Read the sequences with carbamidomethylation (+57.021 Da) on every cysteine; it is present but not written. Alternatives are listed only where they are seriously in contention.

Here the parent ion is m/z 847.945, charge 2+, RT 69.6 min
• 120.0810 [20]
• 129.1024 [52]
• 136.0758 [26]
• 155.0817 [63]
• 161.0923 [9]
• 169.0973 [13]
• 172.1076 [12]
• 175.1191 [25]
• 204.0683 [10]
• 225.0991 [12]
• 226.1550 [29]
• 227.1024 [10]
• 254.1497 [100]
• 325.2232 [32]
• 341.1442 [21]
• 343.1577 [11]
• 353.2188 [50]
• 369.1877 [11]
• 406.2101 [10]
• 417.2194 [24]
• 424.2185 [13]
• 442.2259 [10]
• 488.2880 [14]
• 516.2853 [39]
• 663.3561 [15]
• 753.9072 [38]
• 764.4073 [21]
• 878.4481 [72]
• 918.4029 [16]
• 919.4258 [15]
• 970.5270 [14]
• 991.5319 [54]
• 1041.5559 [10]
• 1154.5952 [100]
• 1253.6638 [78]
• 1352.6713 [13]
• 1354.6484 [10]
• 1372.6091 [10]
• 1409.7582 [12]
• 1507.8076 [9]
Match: STPGVVYINTFVNQR [secure]
Chemical formula: C76H119N21O23 | Calculated mass: 1693.8788 Da | Bonds covered: 12 of 14 | Protein match: Serine type protease, similar to Protease Do-like 1, chloroplast (Esi_0142_0050, D7FK95) | Location: 77-91 | Precursor neutral mass: 1693.875 Da
Peak identities: y1 = 175.1191, y3 = 417.2194, y4 = 516.2853, y5 = 663.3561, y6 = 764.4073, y7 = 878.4481, y8 = 991.5319, y9 = 1154.5952, y10 = 1253.6638, y12 = 1409.7582, y13++ = 753.9072, b4 = 343.1577, b5 = 442.2259, b5-H2O = 424.2185, a2 = 161.0923, internal PG = 155.0817, internal PGV = 254.1497, internal PGVV = 353.2188, imm(F) = 120.0810, imm(Y) = 136.0758

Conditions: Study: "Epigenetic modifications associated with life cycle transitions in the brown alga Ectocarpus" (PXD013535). The biological material was derived from Ectocarpus siliculosus. Conditions of this sample: strain: Ec32; material: histones from isolated nuclei; extract: acid-extracted histones, SDS-PAGE gel band, protease digest. The sample was digested using trypsin. Run on Q Exactive HF-X, fragmented with HCD.